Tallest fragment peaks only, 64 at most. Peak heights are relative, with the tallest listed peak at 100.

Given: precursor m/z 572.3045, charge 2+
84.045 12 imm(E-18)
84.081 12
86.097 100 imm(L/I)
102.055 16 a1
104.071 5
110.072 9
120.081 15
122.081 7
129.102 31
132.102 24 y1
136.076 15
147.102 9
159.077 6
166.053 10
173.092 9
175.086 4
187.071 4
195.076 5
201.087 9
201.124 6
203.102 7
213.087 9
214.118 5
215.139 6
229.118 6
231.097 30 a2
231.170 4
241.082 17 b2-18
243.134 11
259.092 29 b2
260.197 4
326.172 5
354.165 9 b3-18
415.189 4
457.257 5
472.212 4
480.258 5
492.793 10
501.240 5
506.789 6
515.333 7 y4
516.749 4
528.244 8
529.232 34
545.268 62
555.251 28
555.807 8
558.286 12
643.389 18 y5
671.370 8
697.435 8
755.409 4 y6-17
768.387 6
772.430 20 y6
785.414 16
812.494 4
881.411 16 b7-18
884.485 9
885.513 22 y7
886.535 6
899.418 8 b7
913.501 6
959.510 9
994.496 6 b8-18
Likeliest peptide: EELEQRNIL
Probability correct: 99%
Modified residues: none; Chemical formula: C48H82N14O18; Mass error: +1.1 ppm

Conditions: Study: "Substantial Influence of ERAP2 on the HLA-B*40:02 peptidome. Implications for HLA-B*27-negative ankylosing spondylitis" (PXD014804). Source organism: Homo sapiens. Experimental condition: strain: HMy2.C1R transfected with HLA-B*40:02; material: B lymphoblastoid cells; extract: HLA class I-bound peptides (W6/32 immunoaffinity, acid elution). No digest: the peptides were measured without adding a protease. These are HCD spectra acquired on Q Exactive.